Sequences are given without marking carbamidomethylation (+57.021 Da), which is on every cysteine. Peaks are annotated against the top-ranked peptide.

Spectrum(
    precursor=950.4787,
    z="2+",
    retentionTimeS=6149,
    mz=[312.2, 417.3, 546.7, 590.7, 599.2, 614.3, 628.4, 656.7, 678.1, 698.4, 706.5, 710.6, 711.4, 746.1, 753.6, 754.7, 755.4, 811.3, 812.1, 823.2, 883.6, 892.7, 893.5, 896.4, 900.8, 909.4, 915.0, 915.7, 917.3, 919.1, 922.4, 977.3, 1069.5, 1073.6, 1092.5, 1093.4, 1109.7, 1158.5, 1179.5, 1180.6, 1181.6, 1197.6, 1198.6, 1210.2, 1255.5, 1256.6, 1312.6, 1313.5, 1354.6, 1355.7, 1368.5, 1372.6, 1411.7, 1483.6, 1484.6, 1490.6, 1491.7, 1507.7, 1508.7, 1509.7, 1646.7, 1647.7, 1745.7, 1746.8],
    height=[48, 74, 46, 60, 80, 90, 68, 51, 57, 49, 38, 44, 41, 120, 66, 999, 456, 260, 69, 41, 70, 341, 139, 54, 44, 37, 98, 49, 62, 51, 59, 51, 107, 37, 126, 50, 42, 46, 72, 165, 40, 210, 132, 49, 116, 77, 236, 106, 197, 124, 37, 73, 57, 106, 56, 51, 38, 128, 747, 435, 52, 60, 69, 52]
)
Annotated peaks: 754.7 y12 2+, 1508.7 y12, 1509.7 y12 isotope, 892.7 y14 2+, 811.3 y6 or y13 2+, 1312.6 y10, 1197.6 y9, 1180.6 y9-NH3, 1198.6 y9 isotope, 746.1 y12-H2O 2+, 1069.5 y8, 1483.6 b12, 1313.5 y10 isotope, 599.2 y9 2+, 417.3 y3, 1179.5 y9-H2O, 1745.7 b14, 1647.7 b13 isotope, 922.4 y7-H2O, 1411.7 y11, 1484.6 b12 isotope, 1646.7 b13, 1746.8 b14 isotope, 1490.6 y12-H2O, 656.7 y10 2+, 698.4 y5, 1181.6 y9-NH3 isotope, 706.5 y11 2+, 1368.5 b11
Best match: DYIPVDQEELR[Label:13C(6)15N(4)]DYVK[Label:13C(6)15N(2)] (0.99)
Monoisotopic mass: 1898.9381 Da
Bonds covered: 11 of 14
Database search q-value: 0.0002
From protein: Cytoplasmic dynein 1 heavy chain 1 (DYNC1H1, Q14204)
Species: Homo sapiens
Neutral mass: 1898.943 Da

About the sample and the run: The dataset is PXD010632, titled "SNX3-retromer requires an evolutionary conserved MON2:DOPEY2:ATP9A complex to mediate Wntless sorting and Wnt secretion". Sample source (organism): Homo sapiens. Conditions of this sample: strain: RPE-1; material: cell lysate; extract: GFP nanotrap immunoprecipitation; silac channels: GFP (light), GFP-SNX3 (medium), GFP-SNX12 (heavy). The protein sample was treated with trypsin for digestion. The mass spectrometer used was LTQ Orbitrap Velos, with CID as the fragmentation method. Fragment masses are of low resolution, good to about 0.5 m/z.